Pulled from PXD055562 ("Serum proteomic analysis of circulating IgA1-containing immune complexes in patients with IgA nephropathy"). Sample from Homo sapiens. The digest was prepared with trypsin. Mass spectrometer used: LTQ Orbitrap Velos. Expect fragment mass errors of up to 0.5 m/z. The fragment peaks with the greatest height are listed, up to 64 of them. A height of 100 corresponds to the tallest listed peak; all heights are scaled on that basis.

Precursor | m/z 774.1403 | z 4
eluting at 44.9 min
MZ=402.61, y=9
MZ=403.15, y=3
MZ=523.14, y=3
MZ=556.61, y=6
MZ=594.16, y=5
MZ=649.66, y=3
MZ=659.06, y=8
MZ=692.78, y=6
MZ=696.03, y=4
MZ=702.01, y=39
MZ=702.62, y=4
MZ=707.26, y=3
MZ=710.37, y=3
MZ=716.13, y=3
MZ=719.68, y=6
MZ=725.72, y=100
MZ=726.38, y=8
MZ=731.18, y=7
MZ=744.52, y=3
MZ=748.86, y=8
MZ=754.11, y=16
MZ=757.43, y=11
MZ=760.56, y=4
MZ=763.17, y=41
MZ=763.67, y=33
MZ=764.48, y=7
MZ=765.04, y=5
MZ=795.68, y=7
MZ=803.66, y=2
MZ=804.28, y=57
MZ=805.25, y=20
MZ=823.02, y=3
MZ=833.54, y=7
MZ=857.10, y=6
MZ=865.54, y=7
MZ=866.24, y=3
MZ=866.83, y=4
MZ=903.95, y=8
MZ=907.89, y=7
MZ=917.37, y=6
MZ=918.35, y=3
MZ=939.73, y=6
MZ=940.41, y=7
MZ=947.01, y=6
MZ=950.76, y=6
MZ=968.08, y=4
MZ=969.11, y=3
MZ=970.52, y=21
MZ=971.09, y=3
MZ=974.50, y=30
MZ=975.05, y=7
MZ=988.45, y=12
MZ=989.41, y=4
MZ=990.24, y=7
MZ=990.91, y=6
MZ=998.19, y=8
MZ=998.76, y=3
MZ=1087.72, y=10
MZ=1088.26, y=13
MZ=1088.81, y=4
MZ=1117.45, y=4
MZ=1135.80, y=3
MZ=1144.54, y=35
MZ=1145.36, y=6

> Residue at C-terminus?
The residue is lysine (K).

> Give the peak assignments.
- y4, 523.14
- y7 +PLA, 804.28
- y7(2+), 402.61
- y9 +AL, 988.45
- y15(2+), 823.02
- b13(2+), 725.72
- y9-H2O, 970.52
- y7+i, 805.25
- y9+i, 989.41

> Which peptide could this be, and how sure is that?
VAAEDWKKGETFSCMVGHEALPLAFTQK
Estimated confidence: 99%

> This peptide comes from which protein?
Immunoglobulin alpha-2 heavy chain (P0DOX2), residues 402 to 429; number of other genes with the same peptide: 1.

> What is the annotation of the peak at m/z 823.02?
The identity of the m/z 823.02 peak is y15(2+): the last 15 residues (CMVGHEALPLAFTQK), charge 2+.

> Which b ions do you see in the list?
b13.

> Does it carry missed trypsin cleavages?
Yes; the enzyme missed 2, after K7 and K8.